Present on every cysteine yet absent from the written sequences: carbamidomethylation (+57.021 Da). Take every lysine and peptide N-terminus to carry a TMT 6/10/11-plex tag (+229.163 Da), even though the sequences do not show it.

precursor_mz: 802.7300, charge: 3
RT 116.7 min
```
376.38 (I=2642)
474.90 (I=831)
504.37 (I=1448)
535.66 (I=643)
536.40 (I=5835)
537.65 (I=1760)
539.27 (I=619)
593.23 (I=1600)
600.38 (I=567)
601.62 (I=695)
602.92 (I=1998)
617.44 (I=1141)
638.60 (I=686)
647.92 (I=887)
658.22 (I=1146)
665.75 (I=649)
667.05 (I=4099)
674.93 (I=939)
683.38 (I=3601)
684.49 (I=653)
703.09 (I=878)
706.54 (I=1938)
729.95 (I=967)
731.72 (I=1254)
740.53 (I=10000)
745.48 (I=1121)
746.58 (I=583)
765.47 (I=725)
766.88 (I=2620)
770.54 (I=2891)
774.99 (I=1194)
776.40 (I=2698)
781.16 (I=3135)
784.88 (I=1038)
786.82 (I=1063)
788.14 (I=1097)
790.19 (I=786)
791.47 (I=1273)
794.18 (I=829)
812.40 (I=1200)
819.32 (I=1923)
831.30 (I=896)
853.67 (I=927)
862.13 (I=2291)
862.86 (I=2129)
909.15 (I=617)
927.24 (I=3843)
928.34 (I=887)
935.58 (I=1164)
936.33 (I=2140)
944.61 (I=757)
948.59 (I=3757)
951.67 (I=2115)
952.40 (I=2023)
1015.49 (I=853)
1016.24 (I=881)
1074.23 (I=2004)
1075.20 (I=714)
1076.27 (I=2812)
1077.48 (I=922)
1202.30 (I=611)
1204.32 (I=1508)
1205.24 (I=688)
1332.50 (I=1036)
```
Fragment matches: 376.38 y1 +K | 536.40 y2 +C | 683.38 y3 +F | 812.40 y4 +E | 927.24 y5 +D | 1074.23 y6 +F | 537.65 y6++ | 1202.30 y7 +Q | 601.62 y7++ | 665.75 y8++ +Q | 729.95 y9++ +Q | 819.32 b5 | 948.59 b6 +E | 539.27 b7++ +Q | 602.92 b8++ +Q | 1332.50 b9 +Q | 667.05 b9++ | 740.53 b10++ +F | 862.86 b12++ +DE | 936.33 b13++ +F | 1016.24 b14++ +C | 684.49 y3 isotope | 928.34 y5 isotope | 1075.20 y6 isotope
Best hit: VM(+15.99)TELEQQQFDEFCK
Match probability: 99%
Alternative assignments: none
Modifications: oxidation on M2
Monoisotopic mass: 2405.1649 Da
Error: +1.4 ppm
Share of listed intensity explained: 51%
Cleavages seen: 10 of 14
Protein match: Small vasohibin-binding protein (SVBP, Q8N300)
Residues: 45-59
Taxon: Homo sapiens
Observed mass: 2405.168 Da
Residues whose order the peaks leave open: V1-L5

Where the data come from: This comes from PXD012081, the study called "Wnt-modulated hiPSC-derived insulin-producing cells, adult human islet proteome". Organism(s): Homo sapiens. Conditions of this sample: run type: fraction series; material: hiPSC-derived pancreatic endocrine cells and adult pancreatic islets (mixed in TMT pool); extract: basic pH reversed-phase peptide fraction. Protease used: trypsin. The instrument was Orbitrap Fusion, and the fragmentation method was CID. Fragment m/z values are accurate only to about 0.5.